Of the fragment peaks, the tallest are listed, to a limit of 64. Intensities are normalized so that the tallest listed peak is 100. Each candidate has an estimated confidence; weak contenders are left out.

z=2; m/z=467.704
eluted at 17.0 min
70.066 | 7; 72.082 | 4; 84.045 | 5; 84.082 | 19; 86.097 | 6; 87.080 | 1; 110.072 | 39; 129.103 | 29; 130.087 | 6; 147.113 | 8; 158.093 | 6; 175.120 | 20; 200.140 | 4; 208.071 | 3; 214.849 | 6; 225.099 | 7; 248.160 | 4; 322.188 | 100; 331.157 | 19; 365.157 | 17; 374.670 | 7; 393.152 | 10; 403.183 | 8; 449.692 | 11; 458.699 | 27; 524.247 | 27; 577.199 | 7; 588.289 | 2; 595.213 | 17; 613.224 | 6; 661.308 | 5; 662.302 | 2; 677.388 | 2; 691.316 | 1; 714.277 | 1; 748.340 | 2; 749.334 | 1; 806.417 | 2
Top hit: EGSHSDFR
Confidence: 0.99
Modifications: none; Calculated mass: 933.3941 Da; Matched intensity: 68%; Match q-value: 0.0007; Protein: RNA binding motif protein 6 (Rbm6, S4R1W5); Protein positions: 189-196; Taxon: Mus musculus; Precursor neutral mass: 933.393 Da
Identified fragments: 84.045 -> E-H2O immonium, 110.072 -> H immonium, 158.093 -> y(1)-NH3, 175.120 -> y(1), 225.099 -> internal SH, 322.188 -> y(2), 331.157 -> y(5)^2, 374.670 -> y(6)^2, 393.152 -> b(4)-H2O, 403.183 -> y(7)^2, 458.699 -> prec-H2O^2, 524.247 -> y(4), 595.213 -> b(6)-H2O, 613.224 -> b(6), 661.308 -> y(5), 748.340 -> y(6)

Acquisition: The origin of the sample is Mus musculus. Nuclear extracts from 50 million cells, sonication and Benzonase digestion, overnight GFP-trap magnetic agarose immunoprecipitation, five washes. Experimental condition: material: nuclear extract; extract: GFP-trap immunoprecipitate. Protease: trypsin. Instrument: Q Exactive HF-X, HCD.